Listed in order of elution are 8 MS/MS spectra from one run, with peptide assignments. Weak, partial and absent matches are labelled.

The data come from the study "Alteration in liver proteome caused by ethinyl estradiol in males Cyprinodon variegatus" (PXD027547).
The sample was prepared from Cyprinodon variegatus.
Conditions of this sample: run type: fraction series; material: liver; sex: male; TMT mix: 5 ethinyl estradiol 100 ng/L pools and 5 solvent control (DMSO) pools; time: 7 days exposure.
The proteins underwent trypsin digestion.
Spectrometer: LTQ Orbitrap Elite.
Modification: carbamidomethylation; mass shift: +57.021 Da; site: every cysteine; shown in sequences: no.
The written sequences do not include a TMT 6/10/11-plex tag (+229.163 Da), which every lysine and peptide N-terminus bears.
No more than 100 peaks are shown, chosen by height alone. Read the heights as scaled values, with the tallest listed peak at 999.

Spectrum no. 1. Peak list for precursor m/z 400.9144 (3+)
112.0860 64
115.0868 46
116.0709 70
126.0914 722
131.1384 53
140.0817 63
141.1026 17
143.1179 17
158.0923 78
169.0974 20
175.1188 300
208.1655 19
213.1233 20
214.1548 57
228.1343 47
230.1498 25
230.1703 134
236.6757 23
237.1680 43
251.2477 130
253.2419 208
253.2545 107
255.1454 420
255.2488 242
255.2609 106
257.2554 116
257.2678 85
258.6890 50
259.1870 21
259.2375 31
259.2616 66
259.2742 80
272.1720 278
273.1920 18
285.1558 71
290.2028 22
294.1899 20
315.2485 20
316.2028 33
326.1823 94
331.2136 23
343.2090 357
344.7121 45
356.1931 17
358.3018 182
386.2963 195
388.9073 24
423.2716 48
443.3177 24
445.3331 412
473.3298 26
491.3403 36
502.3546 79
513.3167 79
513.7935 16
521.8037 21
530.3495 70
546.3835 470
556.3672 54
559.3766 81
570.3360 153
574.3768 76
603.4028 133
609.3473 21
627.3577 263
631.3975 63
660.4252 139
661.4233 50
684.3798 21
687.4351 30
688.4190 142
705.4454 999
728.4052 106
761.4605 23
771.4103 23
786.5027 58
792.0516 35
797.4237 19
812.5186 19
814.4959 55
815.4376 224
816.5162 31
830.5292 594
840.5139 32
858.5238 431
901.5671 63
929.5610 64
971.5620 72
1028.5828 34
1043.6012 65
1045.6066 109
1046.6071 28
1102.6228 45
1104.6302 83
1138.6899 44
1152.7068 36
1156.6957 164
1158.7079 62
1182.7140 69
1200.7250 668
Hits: none found

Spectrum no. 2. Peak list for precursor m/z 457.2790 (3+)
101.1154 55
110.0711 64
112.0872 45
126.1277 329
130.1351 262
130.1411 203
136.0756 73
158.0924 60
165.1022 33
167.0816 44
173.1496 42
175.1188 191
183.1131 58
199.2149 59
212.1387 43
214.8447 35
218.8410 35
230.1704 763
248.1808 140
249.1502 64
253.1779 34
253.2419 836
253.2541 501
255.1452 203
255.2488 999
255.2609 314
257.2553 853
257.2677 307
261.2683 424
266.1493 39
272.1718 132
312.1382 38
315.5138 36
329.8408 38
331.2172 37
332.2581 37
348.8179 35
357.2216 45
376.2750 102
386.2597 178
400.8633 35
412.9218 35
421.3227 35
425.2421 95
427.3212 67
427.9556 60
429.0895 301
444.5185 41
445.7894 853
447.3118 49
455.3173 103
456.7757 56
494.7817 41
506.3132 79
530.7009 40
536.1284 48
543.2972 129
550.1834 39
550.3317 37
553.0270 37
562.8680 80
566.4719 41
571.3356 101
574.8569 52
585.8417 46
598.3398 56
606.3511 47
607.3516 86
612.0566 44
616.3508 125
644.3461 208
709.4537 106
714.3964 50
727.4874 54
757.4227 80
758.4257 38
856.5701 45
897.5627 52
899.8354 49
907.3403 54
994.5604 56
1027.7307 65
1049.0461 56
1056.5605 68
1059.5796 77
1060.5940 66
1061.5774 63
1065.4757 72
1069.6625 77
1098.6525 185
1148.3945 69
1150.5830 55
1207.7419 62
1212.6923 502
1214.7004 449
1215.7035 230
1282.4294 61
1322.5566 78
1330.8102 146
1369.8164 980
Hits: unidentified

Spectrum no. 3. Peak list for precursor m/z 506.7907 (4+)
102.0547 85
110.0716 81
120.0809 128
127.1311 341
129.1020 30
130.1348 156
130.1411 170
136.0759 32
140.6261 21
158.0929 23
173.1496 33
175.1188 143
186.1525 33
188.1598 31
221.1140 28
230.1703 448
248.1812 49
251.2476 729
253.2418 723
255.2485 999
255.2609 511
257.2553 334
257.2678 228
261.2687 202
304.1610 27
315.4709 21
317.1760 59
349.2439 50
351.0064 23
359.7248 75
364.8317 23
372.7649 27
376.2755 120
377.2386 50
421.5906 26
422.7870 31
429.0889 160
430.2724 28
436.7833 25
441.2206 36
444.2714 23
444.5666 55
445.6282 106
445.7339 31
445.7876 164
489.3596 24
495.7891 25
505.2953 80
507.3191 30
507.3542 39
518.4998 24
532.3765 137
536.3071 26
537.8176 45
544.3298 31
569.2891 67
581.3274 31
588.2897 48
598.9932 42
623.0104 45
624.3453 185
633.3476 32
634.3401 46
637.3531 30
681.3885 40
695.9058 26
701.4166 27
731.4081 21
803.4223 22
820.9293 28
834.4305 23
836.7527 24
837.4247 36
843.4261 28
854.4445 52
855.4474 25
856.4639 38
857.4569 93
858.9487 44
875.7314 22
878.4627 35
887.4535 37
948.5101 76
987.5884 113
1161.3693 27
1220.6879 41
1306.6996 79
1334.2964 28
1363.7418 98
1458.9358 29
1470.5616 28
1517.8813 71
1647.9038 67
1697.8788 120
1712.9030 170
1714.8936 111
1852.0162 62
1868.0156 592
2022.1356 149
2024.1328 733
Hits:
1. FQEEGKEGEKR [fair, 75%]
Assigned peaks: 175.1188 y(1) | 532.3765 y(2) | 359.7248 y(4)^2 | 695.9058 y(8)^2 | 1647.9038 y(10) | 377.2386 b(1) | 634.3401 b(3) | 1306.6996 b(7) | 158.0929 y(1)-NH3 | 701.4166 y(4)-NH3 | 349.2439 a(1) | 2024.1328 precursor | 102.0547 immonium E | 120.0809 immonium F | 230.1703 cleaved tag | 127.1311 reporter ion | 130.1348 reporter ion | 130.1411 reporter ion

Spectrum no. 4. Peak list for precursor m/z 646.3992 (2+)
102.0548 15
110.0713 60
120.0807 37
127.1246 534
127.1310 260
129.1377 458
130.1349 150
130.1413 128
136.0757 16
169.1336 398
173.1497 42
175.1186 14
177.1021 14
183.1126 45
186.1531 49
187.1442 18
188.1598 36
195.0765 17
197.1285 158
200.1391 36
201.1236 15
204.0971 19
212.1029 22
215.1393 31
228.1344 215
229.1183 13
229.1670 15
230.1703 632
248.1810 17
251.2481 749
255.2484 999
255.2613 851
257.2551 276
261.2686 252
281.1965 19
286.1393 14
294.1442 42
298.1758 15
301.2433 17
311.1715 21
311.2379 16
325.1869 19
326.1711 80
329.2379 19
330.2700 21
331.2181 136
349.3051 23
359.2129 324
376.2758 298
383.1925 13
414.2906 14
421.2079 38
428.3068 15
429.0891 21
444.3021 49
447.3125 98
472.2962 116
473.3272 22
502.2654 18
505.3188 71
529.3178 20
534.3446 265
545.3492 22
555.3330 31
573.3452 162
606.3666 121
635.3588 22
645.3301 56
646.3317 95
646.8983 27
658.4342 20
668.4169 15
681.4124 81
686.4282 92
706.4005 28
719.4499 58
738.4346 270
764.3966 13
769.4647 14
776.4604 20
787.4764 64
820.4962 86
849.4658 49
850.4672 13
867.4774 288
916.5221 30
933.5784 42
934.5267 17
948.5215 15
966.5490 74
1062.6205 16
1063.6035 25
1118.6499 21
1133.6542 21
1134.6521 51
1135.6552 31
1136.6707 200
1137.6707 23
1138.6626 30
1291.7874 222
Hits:
1. EITLTEK [good, 90%]
Assigned peaks: 376.2758 y(1) | 505.3188 y(2) | 606.3666 y(3) | 719.4499 y(4) | 820.4962 y(5) | 933.5784 y(6) | 359.2129 b(1) | 472.2962 b(2) | 573.3452 b(3) | 686.4282 b(4) | 787.4764 b(5) | 916.5221 b(6) | 555.3330 b(3)-H2O | 668.4169 b(4)-H2O | 769.4647 b(5)-H2O | 331.2181 a(1) | 444.3021 a(2) | 545.3492 a(3) | 658.4342 a(4) | 1291.7874 precursor | 102.0548 immonium E | 230.1703 cleaved tag | 127.1246 reporter ion | 127.1310 reporter ion | 129.1377 reporter ion | 130.1349 reporter ion | 130.1413 reporter ion

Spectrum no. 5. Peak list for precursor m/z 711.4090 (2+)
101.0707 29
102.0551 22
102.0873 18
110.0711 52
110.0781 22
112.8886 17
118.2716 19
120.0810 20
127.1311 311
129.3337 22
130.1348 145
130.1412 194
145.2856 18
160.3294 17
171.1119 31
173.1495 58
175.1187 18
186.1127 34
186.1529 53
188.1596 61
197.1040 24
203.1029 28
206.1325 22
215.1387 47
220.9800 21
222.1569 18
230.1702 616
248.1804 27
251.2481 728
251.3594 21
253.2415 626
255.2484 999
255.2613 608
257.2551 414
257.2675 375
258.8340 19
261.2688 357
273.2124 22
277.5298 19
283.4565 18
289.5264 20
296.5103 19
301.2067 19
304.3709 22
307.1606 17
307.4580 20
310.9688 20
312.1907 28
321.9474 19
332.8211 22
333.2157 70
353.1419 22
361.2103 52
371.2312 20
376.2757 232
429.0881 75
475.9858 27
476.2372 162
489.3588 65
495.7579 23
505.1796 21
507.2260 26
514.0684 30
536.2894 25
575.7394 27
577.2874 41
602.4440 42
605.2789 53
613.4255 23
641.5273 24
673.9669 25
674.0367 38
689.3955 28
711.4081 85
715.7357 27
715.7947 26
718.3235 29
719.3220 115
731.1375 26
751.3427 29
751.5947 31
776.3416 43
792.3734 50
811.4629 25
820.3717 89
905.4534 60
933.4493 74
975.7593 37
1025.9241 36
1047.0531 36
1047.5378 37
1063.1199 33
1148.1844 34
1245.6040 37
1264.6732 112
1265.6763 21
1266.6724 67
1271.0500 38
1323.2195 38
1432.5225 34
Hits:
1. MDENTLLK [good, 90%]
Assigned peaks: 376.2757 y(1) | 489.3588 y(2) | 602.4440 y(3) | 361.2103 b(1) | 476.2372 b(2) | 605.2789 b(3) | 719.3220 b(4) | 820.3717 b(5) | 933.4493 b(6) | 333.2157 a(1) | 577.2874 a(3) | 792.3734 a(5) | 905.4534 a(6) | 711.4081 precursor^2 | 102.0551 immonium E | 230.1702 cleaved tag | 127.1311 reporter ion | 130.1348 reporter ion | 130.1412 reporter ion

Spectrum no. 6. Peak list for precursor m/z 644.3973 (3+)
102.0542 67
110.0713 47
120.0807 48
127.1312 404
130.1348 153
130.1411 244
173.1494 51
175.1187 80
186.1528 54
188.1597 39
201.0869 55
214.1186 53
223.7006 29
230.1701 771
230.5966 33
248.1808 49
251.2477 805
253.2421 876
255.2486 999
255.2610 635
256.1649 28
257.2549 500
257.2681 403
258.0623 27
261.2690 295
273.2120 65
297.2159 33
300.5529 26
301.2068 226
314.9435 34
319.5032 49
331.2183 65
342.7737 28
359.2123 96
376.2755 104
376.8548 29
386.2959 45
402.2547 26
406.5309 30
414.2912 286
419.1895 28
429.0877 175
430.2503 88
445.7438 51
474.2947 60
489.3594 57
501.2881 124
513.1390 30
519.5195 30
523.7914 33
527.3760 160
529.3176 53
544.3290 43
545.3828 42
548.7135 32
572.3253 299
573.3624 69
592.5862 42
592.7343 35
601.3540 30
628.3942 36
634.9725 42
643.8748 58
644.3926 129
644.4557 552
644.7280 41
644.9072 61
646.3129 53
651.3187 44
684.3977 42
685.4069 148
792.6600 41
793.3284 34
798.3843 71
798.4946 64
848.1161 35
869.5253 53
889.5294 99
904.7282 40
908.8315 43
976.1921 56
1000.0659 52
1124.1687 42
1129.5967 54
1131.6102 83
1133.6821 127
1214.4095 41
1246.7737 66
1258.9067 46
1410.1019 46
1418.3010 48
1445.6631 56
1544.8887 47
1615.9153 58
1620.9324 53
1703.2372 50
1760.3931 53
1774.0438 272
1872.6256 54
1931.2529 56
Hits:
1. EAAALIAEAEKK [good, 85%]
Assigned peaks: 376.2755 y(1) | 1133.6821 y(6) | 1246.7737 y(7) | 359.2123 b(1) | 430.2503 b(2) | 501.2881 b(3) | 572.3253 b(4) | 685.4069 b(5) | 798.4946 b(6) | 869.5253 b(7) | 331.2183 a(1) | 402.2547 a(2) | 544.3290 a(4) | 644.3926 precursor^3 | 102.0542 immonium E | 230.1701 cleaved tag | 127.1312 reporter ion | 130.1348 reporter ion | 130.1411 reporter ion | 644.7280 precursor^3 13C

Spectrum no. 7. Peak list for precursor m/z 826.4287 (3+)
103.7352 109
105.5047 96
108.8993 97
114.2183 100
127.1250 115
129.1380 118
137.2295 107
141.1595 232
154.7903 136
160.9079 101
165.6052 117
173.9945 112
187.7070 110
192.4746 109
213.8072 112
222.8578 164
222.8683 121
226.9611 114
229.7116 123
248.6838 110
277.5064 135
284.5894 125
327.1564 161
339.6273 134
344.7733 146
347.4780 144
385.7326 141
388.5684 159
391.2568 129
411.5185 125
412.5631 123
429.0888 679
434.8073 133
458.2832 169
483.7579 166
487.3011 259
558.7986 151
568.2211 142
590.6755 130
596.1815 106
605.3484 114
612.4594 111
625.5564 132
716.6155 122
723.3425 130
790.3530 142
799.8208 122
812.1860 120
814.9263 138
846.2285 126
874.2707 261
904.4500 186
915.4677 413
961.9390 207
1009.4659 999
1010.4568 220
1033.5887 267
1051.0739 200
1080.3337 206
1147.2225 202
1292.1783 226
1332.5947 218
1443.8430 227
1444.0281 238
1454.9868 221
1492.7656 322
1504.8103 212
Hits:
1. DLFSSDDIVDLIGGAQDALQR [fair, 65%]
Assigned peaks: 487.3011 y(4) | 915.4677 y(9) | 458.2832 b(2) | 605.3484 b(3) | 1009.4659 b(7) | 127.1250 reporter ion | 129.1380 reporter ion

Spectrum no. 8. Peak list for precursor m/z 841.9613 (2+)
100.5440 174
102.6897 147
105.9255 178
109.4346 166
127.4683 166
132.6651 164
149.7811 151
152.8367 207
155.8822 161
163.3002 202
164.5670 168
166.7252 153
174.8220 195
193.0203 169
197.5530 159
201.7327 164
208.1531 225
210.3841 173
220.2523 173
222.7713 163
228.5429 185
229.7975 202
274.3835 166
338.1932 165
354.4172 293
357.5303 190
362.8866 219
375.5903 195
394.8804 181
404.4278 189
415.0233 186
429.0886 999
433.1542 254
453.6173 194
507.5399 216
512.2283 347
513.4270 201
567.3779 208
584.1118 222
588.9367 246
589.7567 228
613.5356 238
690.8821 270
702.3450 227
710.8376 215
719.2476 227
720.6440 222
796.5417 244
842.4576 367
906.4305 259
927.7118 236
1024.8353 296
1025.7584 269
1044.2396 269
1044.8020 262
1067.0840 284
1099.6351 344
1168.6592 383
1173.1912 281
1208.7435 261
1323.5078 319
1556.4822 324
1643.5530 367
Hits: none found